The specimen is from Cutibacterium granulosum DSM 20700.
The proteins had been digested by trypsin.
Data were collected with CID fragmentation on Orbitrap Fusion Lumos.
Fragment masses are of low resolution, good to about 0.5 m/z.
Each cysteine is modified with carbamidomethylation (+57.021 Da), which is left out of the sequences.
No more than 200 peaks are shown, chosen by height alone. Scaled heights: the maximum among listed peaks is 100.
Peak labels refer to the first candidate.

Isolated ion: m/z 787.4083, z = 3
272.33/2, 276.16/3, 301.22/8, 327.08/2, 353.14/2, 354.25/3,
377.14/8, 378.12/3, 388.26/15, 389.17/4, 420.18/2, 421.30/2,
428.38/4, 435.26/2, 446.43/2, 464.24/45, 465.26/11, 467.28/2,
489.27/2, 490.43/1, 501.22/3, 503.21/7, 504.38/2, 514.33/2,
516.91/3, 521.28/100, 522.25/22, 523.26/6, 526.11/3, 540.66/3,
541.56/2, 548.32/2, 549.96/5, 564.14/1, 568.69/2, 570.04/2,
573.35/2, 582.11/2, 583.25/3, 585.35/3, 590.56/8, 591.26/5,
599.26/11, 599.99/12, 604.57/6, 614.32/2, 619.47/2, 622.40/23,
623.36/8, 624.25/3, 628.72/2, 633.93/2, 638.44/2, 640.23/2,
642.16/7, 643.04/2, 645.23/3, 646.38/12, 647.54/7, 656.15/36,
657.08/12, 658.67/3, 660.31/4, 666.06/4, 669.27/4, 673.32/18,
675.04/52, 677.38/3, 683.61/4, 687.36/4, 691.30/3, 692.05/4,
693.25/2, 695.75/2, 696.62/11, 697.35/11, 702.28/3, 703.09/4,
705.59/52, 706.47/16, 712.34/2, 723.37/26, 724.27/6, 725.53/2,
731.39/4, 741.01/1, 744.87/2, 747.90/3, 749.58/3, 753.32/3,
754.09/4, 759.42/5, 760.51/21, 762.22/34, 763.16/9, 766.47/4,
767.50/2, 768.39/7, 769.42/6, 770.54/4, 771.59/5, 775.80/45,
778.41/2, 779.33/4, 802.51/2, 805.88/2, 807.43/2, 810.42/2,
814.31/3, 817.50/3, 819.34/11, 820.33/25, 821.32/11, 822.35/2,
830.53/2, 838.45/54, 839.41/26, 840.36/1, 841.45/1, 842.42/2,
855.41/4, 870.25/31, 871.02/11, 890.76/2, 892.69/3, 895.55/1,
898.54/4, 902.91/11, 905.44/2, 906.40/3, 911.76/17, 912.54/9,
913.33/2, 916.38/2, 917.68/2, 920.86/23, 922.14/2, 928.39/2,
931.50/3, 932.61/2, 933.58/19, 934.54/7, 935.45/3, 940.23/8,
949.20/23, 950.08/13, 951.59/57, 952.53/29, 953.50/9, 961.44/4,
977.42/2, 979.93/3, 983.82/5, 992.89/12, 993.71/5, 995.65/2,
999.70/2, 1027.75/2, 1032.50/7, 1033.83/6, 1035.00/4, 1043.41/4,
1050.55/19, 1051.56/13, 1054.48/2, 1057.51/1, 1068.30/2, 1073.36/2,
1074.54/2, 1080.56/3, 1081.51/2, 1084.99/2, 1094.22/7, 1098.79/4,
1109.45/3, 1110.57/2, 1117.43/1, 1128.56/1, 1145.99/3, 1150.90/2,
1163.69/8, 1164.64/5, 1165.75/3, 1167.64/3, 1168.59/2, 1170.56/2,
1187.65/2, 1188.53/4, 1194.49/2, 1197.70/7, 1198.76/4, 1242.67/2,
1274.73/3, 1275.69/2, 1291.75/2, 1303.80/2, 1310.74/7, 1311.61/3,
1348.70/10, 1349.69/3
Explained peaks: y2 276.16 | y3 377.14 | y4 464.24 | y5 521.28 | y6 622.40 | y7 723.37 | y8 838.45 | y9 951.59 | y10 1050.55 | y11 1163.69 | b7 687.36 | b12(2+) 599.26 | b13 1310.74 | b13(2+) 656.15 | b14(2+) 705.59 | b15(2+) 762.22 | b16(2+) 819.34 | b17(2+) 870.25 | b18(2+) 920.86 | b19(2+) 949.20 | b20(2+) 992.89 | y8-H2O 820.33 | y10-H2O 1032.50 | b14-H2O(2+) 696.62 | a5 388.26 | y3 M+1 378.12 | y4 M+1 465.26 | y5 M+1 522.25 | y6 M+1 623.36 | y7 M+1 724.27 | y8-H2O M+1 821.32 | y8 M+1 839.41 | y9 M+1 952.53 | y10 M+1 1051.56 | y11 M+1 1164.64 | b13 M+1 1311.61
First choice: SGLGTDREPNAVLVIDTTGSTTR
Certainty: 0.99
Lower-ranked matches: none close
Molecular formula: C97H166N30O38
Calculated monoisotopic mass: 2359.1979 Da
Error: +2.2 ppm
Matched intensity: 51%
Cleavages seen: 11 of 22
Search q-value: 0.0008
Observed mass: 2359.203 Da
Residues the ladder does not order: S1-R7, E8-V12, T22-R23